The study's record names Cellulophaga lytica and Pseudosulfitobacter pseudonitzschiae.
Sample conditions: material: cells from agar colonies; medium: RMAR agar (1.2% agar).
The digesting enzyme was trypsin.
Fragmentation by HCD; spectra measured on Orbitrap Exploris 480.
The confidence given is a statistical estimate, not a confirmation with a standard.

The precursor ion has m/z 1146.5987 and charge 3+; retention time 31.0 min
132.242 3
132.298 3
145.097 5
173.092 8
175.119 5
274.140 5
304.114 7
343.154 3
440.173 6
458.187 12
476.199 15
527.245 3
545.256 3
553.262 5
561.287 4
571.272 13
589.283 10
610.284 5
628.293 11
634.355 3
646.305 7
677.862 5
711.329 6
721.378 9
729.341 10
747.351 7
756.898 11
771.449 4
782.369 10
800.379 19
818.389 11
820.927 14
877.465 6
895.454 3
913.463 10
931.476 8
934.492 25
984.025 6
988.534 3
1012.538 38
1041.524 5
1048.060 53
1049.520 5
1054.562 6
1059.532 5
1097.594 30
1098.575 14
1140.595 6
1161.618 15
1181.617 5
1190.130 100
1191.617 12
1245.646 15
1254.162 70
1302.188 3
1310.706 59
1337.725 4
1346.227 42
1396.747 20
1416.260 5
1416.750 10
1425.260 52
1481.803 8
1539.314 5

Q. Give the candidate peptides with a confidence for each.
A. TATSDLGTALQGQVAGVNIQASSGRPGEAANVQIR (prob. 99%)

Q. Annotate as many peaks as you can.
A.
1190.130: y(24)^2+
1254.162: y(25)^2+
1310.706: y(26)^2+
1048.060: y(21)^2+
1425.260: y(29)^2+
1346.227: y(27)^2+
1012.538: y(20)^2+
1097.594: y(22)^2+
934.492: y(18)^2+
1396.747: y(28)^2+
800.379: b(9)-H2O
1161.618: y(23)^2+
1245.646: y(25)-NH3^2+
476.199: b(5)
820.927: y(16)^2+
571.272: b(6)-H2O
458.187: b(5)-H2O
628.293: b(7)-H2O
756.898: y(15)^2+
818.389: b(9)
913.463: b(10)-H2O
1416.750: y(29)-NH3^2+
729.341: b(8)-H2O
589.283: b(6)
721.378: y(14)^2+
1481.803: y(30)^2+
173.092: b(2)
931.476: b(10)
747.351: b(8)
646.305: b(7)
304.114: TSD internal
1054.562: y(10)
877.465: y(17)^2+
984.025: y(19)^2+
1140.595: p-H2O^3+
1059.532: b(11)
1041.524: b(11)-H2O
145.097: a(2)
1539.314: y(31)^2+
1181.617: y(24)-NH3^2+
175.119: y(1)
274.140: b(3)
1416.260: y(29)-H2O^2+
677.862: y(13)^2+
561.287: a(6)
771.449: y(7)
634.355: y(12)^2+
1302.188: y(26)-NH3^2+